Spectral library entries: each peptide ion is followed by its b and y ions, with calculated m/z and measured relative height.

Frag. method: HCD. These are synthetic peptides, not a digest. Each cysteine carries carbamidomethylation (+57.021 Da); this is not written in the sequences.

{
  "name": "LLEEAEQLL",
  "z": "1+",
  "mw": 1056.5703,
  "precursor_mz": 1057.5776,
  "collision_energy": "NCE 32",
  "peak_list": [[132.102, 20, "y1"], [227.175, 89, "b2"], [245.186, 24, "y2"], [356.218, 79, "b3"], [373.245, 15, "y3"], [485.261, 88, "b4"], [502.287, 12, "y4"], [556.298, 87, "b5"], [685.340, 77, "b6"], [702.367, 35, "y6"], [813.399, 100, "b7"], [926.483, 37, "b8"]]
}

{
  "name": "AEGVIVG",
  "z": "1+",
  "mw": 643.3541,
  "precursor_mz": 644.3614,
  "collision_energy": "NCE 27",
  "peak_list": [[175.108, 2, "y2"], [201.087, 5, "b2"], [258.108, 15, "b3"], [288.192, 23, "y3"], [357.177, 88, "b4"], [387.260, 1, "y4"], [444.282, 3, "y5"], [470.261, 100, "b5"], [569.329, 68, "b6"]]
}

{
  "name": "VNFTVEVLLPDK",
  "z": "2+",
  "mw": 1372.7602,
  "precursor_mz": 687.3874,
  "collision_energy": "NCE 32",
  "peak_list": [[147.113, 12, "y1"], [214.119, 73, "b2"], [262.140, 8, "y2"], [359.193, 100, "y3"], [361.187, 12, "b3"], [462.235, 6, "b4"], [472.277, 33, "y4"], [561.303, 2, "b5"], [585.361, 13, "y5"], [684.429, 12, "y6"], [690.346, 5, "b6"], [789.414, 2, "b7"], [813.472, 32, "y7"], [912.540, 27, "y8"], [1013.588, 30, "y9"], [1160.656, 24, "y10"], [1274.699, 4, "y11"]]
}

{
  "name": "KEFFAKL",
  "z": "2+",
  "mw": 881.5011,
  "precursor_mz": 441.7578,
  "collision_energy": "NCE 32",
  "peak_list": [[132.102, 65, "y1"], [258.145, 29, "b2"], [260.197, 100, "y2"], [331.234, 47, "y3"], [405.213, 29, "b3"], [478.302, 35, "y4"], [552.282, 35, "b4"], [623.319, 82, "b5"], [625.371, 59, "y5"], [751.414, 24, "b6"], [754.413, 47, "y6"]]
}

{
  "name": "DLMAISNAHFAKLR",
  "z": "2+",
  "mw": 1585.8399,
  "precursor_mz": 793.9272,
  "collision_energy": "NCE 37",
  "peak_list": [[175.119, 96, "y1"], [229.118, 100, "b2"], [288.203, 14, "y2"], [360.159, 64, "b3"], [416.298, 7, "y3"], [431.196, 42, "b4"], [487.335, 18, "y4"], [522.291, 18, "y9++"], [634.404, 27, "y5"], [736.414, 46, "y13++"], [771.462, 23, "y6"], [842.500, 21, "y7"], [956.542, 22, "y8"], [1043.574, 83, "y9"], [1156.659, 27, "y10"], [1227.696, 34, "y11"], [1358.736, 9, "y12"]]
}

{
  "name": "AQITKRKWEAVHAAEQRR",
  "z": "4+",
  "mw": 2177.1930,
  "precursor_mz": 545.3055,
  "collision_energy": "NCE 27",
  "peak_list": [[200.103, 28, "b2"], [230.143, 11, "y3++"], [519.284, 11, "y9++"], [588.996, 6, "y14+++"], [622.678, 56, "y15+++"], [660.373, 100, "y16+++"]]
}

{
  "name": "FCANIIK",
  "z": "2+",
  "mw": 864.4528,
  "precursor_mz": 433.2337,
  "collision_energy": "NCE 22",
  "peak_list": [[147.113, 43, "y1"], [260.197, 14, "y2"], [308.106, 59, "b2"], [359.699, 20, "y6++"], [373.281, 3, "y3"], [379.143, 4, "b3"], [487.324, 9, "y4"], [493.186, 4, "b4"], [558.361, 100, "y5"], [606.270, 11, "b5"], [718.392, 51, "y6"]]
}